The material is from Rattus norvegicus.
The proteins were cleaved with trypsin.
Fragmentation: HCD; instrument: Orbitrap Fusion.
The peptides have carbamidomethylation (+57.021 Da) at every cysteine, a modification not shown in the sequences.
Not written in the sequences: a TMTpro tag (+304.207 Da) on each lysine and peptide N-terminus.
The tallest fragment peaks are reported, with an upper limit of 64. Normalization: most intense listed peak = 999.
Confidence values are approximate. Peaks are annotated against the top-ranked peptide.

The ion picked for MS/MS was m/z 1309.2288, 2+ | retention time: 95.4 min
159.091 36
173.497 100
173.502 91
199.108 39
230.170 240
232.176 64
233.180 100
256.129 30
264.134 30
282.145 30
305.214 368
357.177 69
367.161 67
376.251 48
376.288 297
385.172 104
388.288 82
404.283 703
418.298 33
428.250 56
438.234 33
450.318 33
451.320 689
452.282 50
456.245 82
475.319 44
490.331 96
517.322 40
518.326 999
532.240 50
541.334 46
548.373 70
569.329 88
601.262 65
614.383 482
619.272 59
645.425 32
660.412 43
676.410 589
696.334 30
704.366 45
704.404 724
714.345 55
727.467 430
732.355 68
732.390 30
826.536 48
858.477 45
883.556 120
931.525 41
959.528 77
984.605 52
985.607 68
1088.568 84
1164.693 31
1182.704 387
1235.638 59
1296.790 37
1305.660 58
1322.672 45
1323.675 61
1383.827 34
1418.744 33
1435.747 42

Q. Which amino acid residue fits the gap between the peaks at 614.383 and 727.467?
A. Observed difference: 113.084. Matching residue: leucine or isoleucine (L/I). Residue mass: 113.084.

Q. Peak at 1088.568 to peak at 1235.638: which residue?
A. The difference is 147.070, which corresponds to phenylalanine (F), residue mass 147.068.

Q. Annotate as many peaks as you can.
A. 451.320 y1, 614.383 y2, 727.467 y3, 826.536 y4, 883.556 y5, 984.605 y6, 1182.704 y8, 404.283 b1, 518.326 b2, 704.404 b3, 858.477 b5, 959.528 b6, 1088.568 b7, 1235.638 b8, 1322.672 b9, 1435.747 b10, 1164.693 y8-H2O, 376.288 a1, 490.331 a2, 676.410 a3, 931.525 a6, 199.108 internal PT, 256.129 internal PGT, 357.177 internal PTTG, 385.172 internal PGTE, 456.245 internal PTTGV, 532.240 internal PGTEF, 569.329 internal PTTGVL, 619.272 internal PGTEFS, 159.091 imm W, 305.214 cleaved tag, 1323.675 b9 isotope

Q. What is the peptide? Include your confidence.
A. VNWPGTEFSLPTTGVLYK, very high, 99%

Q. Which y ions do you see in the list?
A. y1, y2, y3, y4, y5, y6 and y8.